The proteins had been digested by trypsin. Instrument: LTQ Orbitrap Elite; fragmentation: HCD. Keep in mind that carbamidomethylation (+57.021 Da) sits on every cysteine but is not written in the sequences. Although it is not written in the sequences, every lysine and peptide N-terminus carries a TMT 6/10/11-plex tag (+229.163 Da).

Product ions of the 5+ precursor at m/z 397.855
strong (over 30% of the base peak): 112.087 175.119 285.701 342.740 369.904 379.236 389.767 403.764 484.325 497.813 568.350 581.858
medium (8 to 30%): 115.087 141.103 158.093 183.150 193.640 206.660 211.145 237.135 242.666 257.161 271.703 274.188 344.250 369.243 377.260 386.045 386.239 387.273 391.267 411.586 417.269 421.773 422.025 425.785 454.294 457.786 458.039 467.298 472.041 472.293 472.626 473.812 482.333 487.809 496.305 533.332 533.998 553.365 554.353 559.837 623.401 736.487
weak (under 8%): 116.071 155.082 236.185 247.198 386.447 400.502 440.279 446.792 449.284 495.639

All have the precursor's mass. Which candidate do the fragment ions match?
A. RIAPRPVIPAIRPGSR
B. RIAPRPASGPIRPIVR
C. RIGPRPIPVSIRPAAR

Choice B, RIAPRPASGPIRPIVR. Matching the b and y ions to the spectrum gives 9 for A, 21 for B and 4 for C.

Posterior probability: 0.99
Interpreted peaks:
- 112.087: R-NH3 immonium
- 155.082: int GP
- 158.093: y1-NH3
- 175.119: y1
- 183.150: int PI-CO
- 193.640: b1++
- 211.145: int PI
- 242.666: y4++
- 257.161: y2-NH3
- 274.188: y2
- 285.701: b3++
- 377.260: y6++
- 379.236: b9+++
- 387.273: y3
- 403.764: b5-NH3++
- 411.586: b10+++
- 417.269: y7-NH3++
- 425.785: y7++
- 440.279: y12+++
- 449.284: b11+++
- 454.294: y8++
- 467.298: y4-NH3
- 472.626: y13+++
- 482.333: b2-NH3
- 484.325: y4
- 487.809: b7-NH3++
- 496.305: y14+++
- 497.813: y9++
- 533.332: y10++
- 533.998: y15+++
- 553.365: b3-NH3
- 559.837: b9-NH3++
- 568.350: b9++
- 581.858: y11++
- 623.401: y5-NH3
- 736.487: y6-NH3